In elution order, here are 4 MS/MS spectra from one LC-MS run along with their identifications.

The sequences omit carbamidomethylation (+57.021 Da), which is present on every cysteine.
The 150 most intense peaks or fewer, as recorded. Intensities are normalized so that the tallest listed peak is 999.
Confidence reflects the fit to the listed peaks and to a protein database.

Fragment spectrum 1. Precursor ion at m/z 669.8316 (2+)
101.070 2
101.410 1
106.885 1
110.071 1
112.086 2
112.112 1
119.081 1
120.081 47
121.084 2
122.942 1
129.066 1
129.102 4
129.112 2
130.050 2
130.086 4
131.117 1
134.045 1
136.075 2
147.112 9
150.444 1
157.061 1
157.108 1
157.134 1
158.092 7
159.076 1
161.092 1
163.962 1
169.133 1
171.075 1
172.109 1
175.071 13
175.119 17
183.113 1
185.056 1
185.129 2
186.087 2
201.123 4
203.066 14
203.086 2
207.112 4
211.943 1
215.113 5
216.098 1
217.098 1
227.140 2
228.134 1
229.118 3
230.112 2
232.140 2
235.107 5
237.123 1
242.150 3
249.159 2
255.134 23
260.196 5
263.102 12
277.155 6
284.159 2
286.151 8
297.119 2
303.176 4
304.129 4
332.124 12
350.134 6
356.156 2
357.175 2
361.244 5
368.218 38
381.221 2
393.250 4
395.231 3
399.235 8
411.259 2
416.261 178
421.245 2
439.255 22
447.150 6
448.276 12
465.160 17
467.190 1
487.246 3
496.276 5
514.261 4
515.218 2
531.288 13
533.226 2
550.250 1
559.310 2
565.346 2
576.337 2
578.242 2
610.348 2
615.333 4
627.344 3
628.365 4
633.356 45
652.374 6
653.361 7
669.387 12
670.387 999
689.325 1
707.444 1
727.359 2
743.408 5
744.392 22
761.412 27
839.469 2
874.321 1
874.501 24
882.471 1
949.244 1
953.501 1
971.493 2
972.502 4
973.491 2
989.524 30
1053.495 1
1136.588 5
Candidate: DSFDLQGQSTLK
Reliability: 99%
Modifications: none
Identified fragments: 120.081 imm. F, 633.356 y6, 989.524 y9, 761.412 y7, 874.501 y8, 744.392 y7-17, 465.160 b4, 203.066 b2, 175.071 a2, 332.124 b3-18, 263.102 internal-FD, 448.276 y4, 147.112 y1, 158.092 internal-QG-28, 350.134 b3, 447.150 b4-18, 1136.588 y10, 235.107 internal-SF, 361.244 y3, 260.196 y2, 743.408 y7-18, 201.123 internal-DL-28, 207.112 internal-SF-28, 129.102 y1-18, 130.086 y1-17, 972.502 y9-17, 242.150 internal-LQ, 229.118 internal-DL, 121.084 imm. F isotope, 576.337 y5, 101.070 imm. Q, 578.242 b5, 186.087 internal-QG, 357.175 internal-DLQ, 559.310 y5-17, 550.250 a5, 217.098 internal-SF-18, 185.056 b2-18, 216.098 internal-QS

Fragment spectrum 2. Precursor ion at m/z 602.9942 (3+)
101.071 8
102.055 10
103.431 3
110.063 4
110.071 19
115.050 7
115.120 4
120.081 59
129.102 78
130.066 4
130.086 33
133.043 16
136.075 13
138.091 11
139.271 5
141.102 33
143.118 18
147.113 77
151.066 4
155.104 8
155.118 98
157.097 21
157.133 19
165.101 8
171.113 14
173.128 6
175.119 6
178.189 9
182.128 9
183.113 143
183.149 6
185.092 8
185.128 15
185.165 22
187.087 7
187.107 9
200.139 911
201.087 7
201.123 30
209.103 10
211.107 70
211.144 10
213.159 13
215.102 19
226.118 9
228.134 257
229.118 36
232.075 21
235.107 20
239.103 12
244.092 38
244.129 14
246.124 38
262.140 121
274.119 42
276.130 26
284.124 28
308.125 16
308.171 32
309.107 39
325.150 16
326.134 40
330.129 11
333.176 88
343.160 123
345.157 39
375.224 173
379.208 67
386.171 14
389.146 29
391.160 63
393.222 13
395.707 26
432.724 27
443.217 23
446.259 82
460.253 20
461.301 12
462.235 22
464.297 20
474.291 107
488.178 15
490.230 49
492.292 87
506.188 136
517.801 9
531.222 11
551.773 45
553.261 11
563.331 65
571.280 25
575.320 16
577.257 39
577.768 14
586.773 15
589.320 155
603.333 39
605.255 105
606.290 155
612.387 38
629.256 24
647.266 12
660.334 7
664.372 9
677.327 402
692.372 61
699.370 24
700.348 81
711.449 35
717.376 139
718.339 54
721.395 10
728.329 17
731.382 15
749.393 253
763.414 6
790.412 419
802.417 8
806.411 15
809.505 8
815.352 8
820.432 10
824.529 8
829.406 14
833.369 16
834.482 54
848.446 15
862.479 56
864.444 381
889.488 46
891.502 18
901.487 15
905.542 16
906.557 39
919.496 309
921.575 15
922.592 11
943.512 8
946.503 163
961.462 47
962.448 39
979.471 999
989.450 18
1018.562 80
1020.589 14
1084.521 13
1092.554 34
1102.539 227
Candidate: VQDLISYVVNMGLIDK
Reliability: 90%
Modifications: none
Identified fragments: 200.139 a2, 790.412 y7, 228.134 b2, 375.224 y3, 343.160 b3, 262.140 y2, 129.102 y1-18, 147.113 y1, 211.107 b2-17, 889.488 y8, 326.134 b3-17, 345.157 internal-VNM, 130.086 y1-17, 395.707 y7^2, 325.150 b3-18, 244.129 y2-18, 136.075 imm. Y, 101.071 imm. Q

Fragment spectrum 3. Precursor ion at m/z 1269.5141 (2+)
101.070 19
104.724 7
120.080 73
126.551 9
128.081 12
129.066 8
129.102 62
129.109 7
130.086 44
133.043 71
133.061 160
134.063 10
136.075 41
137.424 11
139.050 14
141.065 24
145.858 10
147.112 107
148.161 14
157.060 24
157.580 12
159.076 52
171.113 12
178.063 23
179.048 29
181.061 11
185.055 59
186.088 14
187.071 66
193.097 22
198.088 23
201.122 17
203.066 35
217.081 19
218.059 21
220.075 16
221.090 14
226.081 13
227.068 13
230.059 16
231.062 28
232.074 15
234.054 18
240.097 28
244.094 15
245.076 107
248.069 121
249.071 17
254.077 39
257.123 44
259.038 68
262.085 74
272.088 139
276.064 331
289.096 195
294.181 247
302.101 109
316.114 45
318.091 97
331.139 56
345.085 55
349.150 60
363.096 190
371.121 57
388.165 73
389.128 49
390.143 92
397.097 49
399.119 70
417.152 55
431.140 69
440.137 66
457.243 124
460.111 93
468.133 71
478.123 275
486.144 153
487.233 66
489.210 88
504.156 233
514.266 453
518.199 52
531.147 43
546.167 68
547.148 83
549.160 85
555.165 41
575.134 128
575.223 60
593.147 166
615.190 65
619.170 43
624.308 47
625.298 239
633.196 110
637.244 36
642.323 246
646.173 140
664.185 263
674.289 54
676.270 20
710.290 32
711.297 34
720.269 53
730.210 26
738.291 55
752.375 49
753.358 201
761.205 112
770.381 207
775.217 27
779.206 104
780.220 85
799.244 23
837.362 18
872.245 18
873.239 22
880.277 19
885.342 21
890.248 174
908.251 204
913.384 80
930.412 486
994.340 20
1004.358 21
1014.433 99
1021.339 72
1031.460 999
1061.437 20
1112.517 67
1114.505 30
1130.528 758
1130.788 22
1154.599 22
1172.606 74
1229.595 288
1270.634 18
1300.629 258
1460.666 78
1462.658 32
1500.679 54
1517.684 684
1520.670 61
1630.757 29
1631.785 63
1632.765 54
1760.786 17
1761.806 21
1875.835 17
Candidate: DCSDDADEIGCAVVTCQQGYFK
Reliability: 99%
Modifications: only the fixed ones
Identified fragments: 1031.460 y8, 1130.528 y9, 1517.684 y13, 930.412 y7, 514.266 y4, 276.064 b2, 1229.595 y10, 478.123 b4, 664.185 b6, 1300.629 y11, 294.181 y2, 642.323 y5, 625.298 y5-17, 770.381 y6, 908.251 b8, 753.358 y6-17, 289.096 internal-CQ, 363.096 b3, 890.248 b8-18, 593.147 b5, 646.173 b6-18, 575.134 b5-18, 457.243 y3, 248.069 a2, 761.205 b7-18, 147.112 y1, 245.076 internal-DE, 779.206 b7, 1014.433 y8-17, 318.091 internal-SDD, 460.111 b4-18, 390.143 internal-TCQ, 489.210 internal-VTCQ, 913.384 y7-17, 1460.666 y12, 262.085 internal-TC, 388.165 internal-GCAV, 120.080 imm. F, 1021.339 b9, 133.043 imm. C(cam), 431.140 internal-DADE, 1112.517 y9-18, 187.071 internal-DA, 129.102 y1-18, 349.150 internal-QGY, 185.055 internal-SD-18, 345.085 b3-18, 417.152 internal-CQQ, 518.199 internal-TCQQ, 159.076 internal-DA-28, 389.128 internal-SDDA, 316.114 internal-ADE, 130.086 y1-17, 257.123 internal-QQ, 136.075 imm. Y, 203.066 internal-SD, 1630.757 y14, 231.062 internal-DD, 193.097 internal-GY-28, 218.059 internal-GC, 101.070 imm. Q, 217.081 internal-DE-28, 249.071 a2 isotope, 201.122 internal-VT, 232.074 internal-CA, 186.088 internal-QG, 221.090 internal-GY, 227.068 internal-DE-18, 171.113 internal-IG

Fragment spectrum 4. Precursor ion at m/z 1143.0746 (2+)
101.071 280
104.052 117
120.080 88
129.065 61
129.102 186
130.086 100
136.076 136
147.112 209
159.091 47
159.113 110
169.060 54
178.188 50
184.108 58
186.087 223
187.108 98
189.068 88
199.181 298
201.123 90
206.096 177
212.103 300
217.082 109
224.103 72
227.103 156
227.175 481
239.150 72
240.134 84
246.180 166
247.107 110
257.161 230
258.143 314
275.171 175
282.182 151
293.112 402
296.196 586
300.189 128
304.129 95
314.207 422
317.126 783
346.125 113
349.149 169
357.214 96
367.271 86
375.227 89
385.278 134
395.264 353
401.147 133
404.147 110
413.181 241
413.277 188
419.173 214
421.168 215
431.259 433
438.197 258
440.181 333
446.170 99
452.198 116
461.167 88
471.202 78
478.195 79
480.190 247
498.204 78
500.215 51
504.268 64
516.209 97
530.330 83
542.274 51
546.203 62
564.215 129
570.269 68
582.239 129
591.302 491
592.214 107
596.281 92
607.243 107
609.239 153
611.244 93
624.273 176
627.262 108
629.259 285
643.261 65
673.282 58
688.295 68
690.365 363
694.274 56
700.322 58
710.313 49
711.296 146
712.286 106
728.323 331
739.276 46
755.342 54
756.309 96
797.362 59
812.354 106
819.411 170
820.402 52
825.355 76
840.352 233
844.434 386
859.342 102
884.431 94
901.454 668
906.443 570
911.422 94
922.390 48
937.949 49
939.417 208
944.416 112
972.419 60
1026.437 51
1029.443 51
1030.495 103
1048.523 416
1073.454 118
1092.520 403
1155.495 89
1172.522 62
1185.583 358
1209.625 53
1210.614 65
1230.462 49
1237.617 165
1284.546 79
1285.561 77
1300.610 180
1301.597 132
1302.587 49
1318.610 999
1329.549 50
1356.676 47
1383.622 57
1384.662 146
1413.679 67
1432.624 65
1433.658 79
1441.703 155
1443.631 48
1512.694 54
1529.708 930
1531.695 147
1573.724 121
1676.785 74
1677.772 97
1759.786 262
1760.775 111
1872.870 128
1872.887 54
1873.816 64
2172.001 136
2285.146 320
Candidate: ILSVLGECLDHFGPGCVGVQK
Reliability: 99%
Modifications: only the fixed ones
Identified fragments: 317.126 internal-GCV, 901.454 y9, 296.196 b3-18, 227.175 b2, 431.259 y4, 314.207 b3, 1048.523 y10, 844.434 y8, 690.365 y6, 1185.583 y11, 395.264 b4-18, 2285.146 precursor, 258.143 y2-17, 212.103 internal-GPG, 199.181 a2, 101.071 imm. Q, 1759.786 y16, 257.161 y2-18, 147.112 y1, 413.277 b4, 129.102 y1-18, 1300.610 y12, 275.171 y2, 1237.617 b11, 1441.703 b13, 282.182 internal-LSV-18, 385.278 a4, 300.189 internal-LSV, 1872.870 y17, 1573.724 y14, 1760.775 y16 isotope, 130.086 y1-17, 357.214 y3-17, 884.431 y9-17, 120.080 imm. F, 530.330 y5, 471.202 internal-PGCVG, 570.269 internal-PGCVGV, 1209.625 a11

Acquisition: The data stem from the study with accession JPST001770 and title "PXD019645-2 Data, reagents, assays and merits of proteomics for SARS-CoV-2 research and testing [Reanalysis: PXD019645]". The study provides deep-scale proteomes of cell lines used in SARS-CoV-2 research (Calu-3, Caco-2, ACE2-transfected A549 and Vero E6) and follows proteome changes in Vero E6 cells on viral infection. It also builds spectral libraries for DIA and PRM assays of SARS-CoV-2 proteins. The sample was digested using trypsin. Instrument = Orbitrap Fusion Lumos.